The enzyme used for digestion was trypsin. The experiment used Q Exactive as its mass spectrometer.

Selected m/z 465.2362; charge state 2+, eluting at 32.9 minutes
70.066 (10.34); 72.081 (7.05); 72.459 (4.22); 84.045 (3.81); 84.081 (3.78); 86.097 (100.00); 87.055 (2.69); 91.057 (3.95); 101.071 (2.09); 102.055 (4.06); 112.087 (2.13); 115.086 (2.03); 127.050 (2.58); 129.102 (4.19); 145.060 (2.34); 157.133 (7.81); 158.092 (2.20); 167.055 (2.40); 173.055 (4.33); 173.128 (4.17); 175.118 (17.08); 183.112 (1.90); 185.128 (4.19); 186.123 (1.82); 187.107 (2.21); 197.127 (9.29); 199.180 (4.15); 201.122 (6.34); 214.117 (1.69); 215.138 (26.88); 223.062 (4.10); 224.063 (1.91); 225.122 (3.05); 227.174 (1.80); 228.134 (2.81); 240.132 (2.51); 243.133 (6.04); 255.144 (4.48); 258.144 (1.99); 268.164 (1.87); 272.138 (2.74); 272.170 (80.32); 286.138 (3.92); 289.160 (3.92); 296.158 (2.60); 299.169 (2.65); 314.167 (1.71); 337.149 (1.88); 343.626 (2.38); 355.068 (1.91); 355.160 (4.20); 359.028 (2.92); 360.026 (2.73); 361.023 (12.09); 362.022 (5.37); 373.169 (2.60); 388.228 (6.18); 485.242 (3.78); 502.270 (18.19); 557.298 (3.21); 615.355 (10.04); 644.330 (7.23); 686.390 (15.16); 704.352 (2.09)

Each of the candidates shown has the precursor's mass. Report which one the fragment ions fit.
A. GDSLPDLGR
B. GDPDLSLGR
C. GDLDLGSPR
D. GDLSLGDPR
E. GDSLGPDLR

Candidate D.

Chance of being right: 95%
Annotated peaks:
immonium P: 70.066
immonium L/I: 86.097
immonium R-NH3: 112.087
a_2: 145.060
y_1-NH3: 158.092
b_2: 173.055
int LS-CO: 173.128
y_1: 175.118
int LS-H2O: 183.112
int LS: 201.122
y_2-NH3: 255.144
a_3: 258.144
y_2: 272.170
b_3: 286.138
b_4-H2O: 355.160
b_4: 373.169
y_5: 557.298
y_6: 644.330